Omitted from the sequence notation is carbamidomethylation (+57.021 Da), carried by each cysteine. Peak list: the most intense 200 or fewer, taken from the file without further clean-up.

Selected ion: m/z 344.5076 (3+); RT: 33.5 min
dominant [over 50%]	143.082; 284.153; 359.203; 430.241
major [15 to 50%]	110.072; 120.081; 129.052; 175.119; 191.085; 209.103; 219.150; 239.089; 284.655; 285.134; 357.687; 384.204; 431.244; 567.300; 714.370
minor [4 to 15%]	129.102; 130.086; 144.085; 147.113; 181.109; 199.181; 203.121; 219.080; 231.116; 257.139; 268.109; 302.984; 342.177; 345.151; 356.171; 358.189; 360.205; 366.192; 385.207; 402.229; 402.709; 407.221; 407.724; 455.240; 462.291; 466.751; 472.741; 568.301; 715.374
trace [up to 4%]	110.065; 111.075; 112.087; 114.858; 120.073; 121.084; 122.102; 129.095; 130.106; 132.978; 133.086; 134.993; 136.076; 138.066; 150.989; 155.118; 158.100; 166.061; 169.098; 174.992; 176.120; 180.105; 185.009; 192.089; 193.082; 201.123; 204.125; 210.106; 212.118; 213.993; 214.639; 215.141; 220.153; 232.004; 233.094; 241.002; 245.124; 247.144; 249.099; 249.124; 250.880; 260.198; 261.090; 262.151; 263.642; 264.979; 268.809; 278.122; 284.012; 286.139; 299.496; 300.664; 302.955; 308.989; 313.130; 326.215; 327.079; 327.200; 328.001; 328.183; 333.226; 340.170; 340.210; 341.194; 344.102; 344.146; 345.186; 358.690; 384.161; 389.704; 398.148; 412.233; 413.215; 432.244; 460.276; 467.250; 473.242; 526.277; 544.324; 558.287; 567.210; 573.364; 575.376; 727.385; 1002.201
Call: SMVFHAPSR
Confidence: very high, 99%
Chemical formula: C45H70N14O12S
Monoisotopic mass: 1030.5018 Da
Error: -0.8 ppm
Neutral mass: 1030.501 Da
Order taken from the database: none
Explained peaks:
y5^2	284.15
y4	430.24
y3	359.20
a2	191.09
y5	567.30
imm(H)	110.07
y6^2	357.69
imm(F)	120.08
y5^2 iso1	284.66
int FH	285.13
int HA	209.10
y1	175.12
int VF-28	219.15
int VFH	384.20
y4 iso1	431.24
y6	714.37
b2	219.08
int MV-28	203.12
y5 iso1	568.30
y6^2 iso1	358.19
y7^2	407.22
y3 iso1	360.21
int FHA	356.17
int FH-28	257.14
int MV	231.12
int HA-28	181.11
y7^2 iso1	407.72
y8^2	472.74
y3-17	342.18
y6 iso1	715.37
int VFH iso1	385.21
int VFHA	455.24
int VF	247.14
int FH iso1	286.14
a2 iso1	192.09
y4-17	413.22
y4-18	412.23
y3-18	341.19
y4 iso2	432.24
y8^2 iso1	473.24
y2	262.15
y3^2	180.11
int HA iso1	210.11
imm(F) iso1	121.08
y2-17	245.12
int MV-28 iso1	204.13
int VF-28 iso1	220.15
y6^2 iso2	358.69
int AP	169.10
imm(R-17)	112.09
y1 iso1	176.12
imm(H) iso1	111.08

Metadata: Sample organism: Homo sapiens. Fragmentation method: HCD.